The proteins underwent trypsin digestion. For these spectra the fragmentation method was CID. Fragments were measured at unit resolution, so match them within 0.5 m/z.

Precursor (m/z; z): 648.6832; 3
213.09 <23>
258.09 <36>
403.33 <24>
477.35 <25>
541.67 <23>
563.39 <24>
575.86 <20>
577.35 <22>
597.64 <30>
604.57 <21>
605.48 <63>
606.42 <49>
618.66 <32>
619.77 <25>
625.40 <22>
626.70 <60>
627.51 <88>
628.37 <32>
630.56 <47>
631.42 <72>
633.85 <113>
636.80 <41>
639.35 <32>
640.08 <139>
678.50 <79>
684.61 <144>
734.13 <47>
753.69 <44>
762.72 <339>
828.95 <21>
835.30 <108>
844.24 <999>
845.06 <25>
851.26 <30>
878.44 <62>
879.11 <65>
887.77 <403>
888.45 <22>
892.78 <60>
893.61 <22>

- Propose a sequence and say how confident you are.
  (cam)-ISYGVGVERTFPVHTPK (0.85); other (0.15)

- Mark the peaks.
  678.50 is y6, 541.67 is y9^2+ +RTF, 684.61 is y12^2+ +GVE, 734.13 is y13^2+ +V, 762.72 is y14^2+ +G, 844.24 is y15^2+ +Y, 887.77 is y16^2+ +S, 258.09 is b2 +(cam)-IS, 577.35 is b5 +YGV, 633.85 is b11^2+, 835.30 is y15-H2O^2+ or y15-NH3^2+

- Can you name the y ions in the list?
  y6, y9, y12, y13, y14, y15 and y16.

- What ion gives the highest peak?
  The signal at m/z 844.24 corresponds to y15^2+, namely the last 15 residues (YGVGVERTFPVHTPK), charge 2+.

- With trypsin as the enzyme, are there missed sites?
  Cleavage was missed after R9, for a total of 1.